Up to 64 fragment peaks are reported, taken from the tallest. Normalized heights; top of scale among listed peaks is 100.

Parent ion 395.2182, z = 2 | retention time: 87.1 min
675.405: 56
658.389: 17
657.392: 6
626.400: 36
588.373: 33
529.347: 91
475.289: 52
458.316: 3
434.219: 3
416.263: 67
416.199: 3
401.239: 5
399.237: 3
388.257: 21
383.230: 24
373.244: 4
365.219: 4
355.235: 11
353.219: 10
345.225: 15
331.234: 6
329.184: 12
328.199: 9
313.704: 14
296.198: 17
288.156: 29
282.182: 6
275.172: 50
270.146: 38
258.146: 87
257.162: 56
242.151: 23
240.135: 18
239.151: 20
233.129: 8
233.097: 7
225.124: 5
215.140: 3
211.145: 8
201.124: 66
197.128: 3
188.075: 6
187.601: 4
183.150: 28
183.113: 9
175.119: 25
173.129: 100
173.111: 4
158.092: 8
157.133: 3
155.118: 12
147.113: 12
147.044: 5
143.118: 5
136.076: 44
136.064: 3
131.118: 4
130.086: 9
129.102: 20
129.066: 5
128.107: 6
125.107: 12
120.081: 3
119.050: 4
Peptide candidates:
1. MEAIGIR, moderate, 80%
2. MEIAGIR, very low, 10%
Assignments (top candidate): 158.092 is y1-NH3, 175.119 is y1, 233.097 is a2, 328.199 is y3-NH3, 345.225 is y3, 529.347 is y5, 658.389 is y6
Looks chimeric with: LSLSIQK [z=2] - 147.113 is y1, 201.124 is b2, 275.172 is y2, 388.257 is y3, 401.239 is b4, 475.289 is y4, 588.373 is y5, 675.405 is y6

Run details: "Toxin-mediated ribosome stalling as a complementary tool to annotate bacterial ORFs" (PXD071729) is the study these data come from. Organism of origin: Mycobacterium tuberculosis H37Rv. Protease: trypsin. Tandem mass spectra were obtained on Orbitrap Eclipse.